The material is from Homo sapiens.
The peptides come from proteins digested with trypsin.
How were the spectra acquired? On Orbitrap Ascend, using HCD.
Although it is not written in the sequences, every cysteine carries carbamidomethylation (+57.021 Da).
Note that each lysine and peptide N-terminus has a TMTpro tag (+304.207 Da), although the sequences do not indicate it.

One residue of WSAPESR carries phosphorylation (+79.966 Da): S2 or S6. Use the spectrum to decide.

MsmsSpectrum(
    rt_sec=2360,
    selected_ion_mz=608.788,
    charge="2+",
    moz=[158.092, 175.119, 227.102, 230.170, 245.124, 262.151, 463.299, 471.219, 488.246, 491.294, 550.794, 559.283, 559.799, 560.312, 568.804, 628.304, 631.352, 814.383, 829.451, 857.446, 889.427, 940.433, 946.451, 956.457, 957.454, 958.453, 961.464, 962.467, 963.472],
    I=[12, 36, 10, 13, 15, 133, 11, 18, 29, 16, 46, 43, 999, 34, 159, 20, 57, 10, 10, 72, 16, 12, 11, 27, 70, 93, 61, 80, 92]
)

S2, not S6, is consistent with y2 at 262.151, y4 at 488.246 and y5 at 559.283. The site turns out to be S2: WS[+79.9663]APESR.

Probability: 99%
Peak annotations:
m/z 175.119: y1
m/z 262.151: y2
m/z 488.246: y4
m/z 559.283: y5
m/z 491.294: b1
m/z 158.092: y1-NH3
m/z 245.124: y2-NH3
m/z 471.219: y4-NH3
m/z 628.304: y6-H3PO4
m/z 560.312: b2-H3PO4
m/z 631.352: b3-H3PO4
m/z 857.446: b5-H3PO4
m/z 463.299: a1
m/z 559.799: precursor-H3PO4++
m/z 227.102: internal-PE